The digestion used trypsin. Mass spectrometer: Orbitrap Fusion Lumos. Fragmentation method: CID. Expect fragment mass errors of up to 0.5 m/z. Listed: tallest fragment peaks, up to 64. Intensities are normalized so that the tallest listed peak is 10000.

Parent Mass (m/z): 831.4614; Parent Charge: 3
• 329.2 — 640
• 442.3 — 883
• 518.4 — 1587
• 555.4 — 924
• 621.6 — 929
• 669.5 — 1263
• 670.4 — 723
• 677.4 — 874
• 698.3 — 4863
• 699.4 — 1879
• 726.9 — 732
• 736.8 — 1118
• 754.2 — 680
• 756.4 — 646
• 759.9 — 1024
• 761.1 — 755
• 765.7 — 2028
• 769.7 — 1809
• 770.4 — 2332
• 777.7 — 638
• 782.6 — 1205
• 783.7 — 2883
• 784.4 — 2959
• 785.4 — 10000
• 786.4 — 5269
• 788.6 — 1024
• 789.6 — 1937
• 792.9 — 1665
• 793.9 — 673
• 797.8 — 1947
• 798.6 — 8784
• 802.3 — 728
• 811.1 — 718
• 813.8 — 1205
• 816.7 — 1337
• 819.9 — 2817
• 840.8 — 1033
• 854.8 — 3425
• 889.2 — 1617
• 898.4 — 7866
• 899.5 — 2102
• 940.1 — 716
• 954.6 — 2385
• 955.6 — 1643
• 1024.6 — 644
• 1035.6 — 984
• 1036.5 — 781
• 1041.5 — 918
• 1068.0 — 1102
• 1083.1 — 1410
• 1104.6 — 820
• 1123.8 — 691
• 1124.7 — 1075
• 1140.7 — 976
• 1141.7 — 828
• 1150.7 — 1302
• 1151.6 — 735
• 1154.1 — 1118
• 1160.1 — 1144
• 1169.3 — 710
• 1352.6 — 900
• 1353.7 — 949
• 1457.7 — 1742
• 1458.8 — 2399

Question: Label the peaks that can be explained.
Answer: 698.3 -> y7, 785.4 -> y8, 898.4 -> y9, 1035.6 -> y10, 518.4 -> y10(2+), 1352.6 -> y13, 726.9 -> y14(2+), 769.7 -> y15(2+), 329.2 -> b1, 442.3 -> b2, 555.4 -> b3, 669.5 -> b4, 782.6 -> b5, 954.6 -> b7, 1041.5 -> b8, 1140.7 -> b9, 1457.7 -> b12, 797.8 -> b13(2+), 854.8 -> b14(2+), 1068.0 -> b19(2+), 1024.6 -> b8-NH3, 1150.7 -> b21-H2O(2+) or y11, 670.4 -> b4 13C, 699.4 -> y7 13C, 786.4 -> y8 13C, 899.5 -> y9 13C, 955.6 -> b7 13C, 1036.5 -> y10 13C, 1141.7 -> b9 13C, 1353.7 -> y13 13C

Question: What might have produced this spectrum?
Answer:
- (+229.16)-VLLNLGDSVTTDHISPAGNIAR (0.99)

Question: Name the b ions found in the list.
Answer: b1, b2, b3, b4, b5, b7, b8, b9, b12, b13, b14 and b19.

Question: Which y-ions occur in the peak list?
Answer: y7, y8, y9, y10, y13, y14 and y15.

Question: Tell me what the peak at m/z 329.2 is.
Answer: The m/z 329.2 peak is b1, meaning the first residue (V), charge 1+.

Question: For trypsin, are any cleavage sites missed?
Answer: No.